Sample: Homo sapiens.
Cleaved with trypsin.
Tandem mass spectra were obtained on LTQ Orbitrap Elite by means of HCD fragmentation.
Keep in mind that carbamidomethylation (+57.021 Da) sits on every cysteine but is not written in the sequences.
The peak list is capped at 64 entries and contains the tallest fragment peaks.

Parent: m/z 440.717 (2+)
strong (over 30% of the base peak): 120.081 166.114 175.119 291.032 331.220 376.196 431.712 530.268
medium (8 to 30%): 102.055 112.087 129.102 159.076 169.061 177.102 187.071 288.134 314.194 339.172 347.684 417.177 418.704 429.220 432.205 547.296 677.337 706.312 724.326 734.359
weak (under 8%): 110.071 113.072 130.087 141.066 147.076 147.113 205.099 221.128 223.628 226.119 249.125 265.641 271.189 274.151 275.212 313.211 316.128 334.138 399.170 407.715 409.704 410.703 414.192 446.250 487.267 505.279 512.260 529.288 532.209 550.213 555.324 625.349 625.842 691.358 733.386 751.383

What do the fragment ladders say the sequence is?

The precursor appears at m/z 440.717 with charge 2+; its neutral mass is 879.419 Da.

For the y series, read from the C-terminus and start from water plus a proton (19.018):
y1 175.119: +156.101 = R
y2 331.220: +156.101 = R
y3 446.250: +115.030 = D
y4 547.296: +101.046 = T
y6 751.383: +204.087 = possibly F + G (order not shown)
From the end of the y ladder to the whole peptide (MH+): 129.04 = E

b fragments, read from the N-terminus, starting with one proton (1.007):
b(n) 187.071: +186.064 = possibly W, or A + D, or E + G (order not shown)
b(n) 334.138: +147.067 = F
b(n) 550.213: +216.075 = possibly D + T, or E + S (order not shown)
b(n) 706.312: +156.099 = R
Gap between the last b ion and the whole peptide (MH+, less water): 156.10 = R

Between the cleavages of b 187.071 and y 751.383, by the precursor mass: 57.02 = G

The sequence assigned to this spectrum is EGFTDRR, and its computed mass is 879.420 Da.

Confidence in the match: confident
Fragment ions:
* 102.055 = a1
* 112.087 = R-NH3 immonium
* 120.081 = F immonium
* 159.076 = a2
* 169.061 = b2-H2O
* 175.119 = y1
* 177.102 = int GF-CO
* 187.071 = b2
* 205.099 = int GF
* 221.128 = int FT-CO
* 249.125 = int FT
* 265.641 = y4-NH3²⁺
* 274.151 = y4²⁺
* 313.211 = y2-H2O
* 314.194 = y2-NH3
* 316.128 = b3-H2O
* 331.220 = y2
* 334.138 = b3
* 339.172 = y5-NH3²⁺
* 347.684 = y5²⁺
* 376.196 = y6²⁺
* 417.177 = b4-H2O
* 429.220 = y3-NH3
* 431.712 = precursor-H2O²⁺
* 432.205 = precursor-NH3²⁺
* 446.250 = y3
* 529.288 = y4-H2O
* 530.268 = y4-NH3
* 532.209 = b5-H2O
* 547.296 = y4
* 550.213 = b5
* 677.337 = y5-NH3
* 706.312 = b6
* 734.359 = y6-NH3
* 751.383 = y6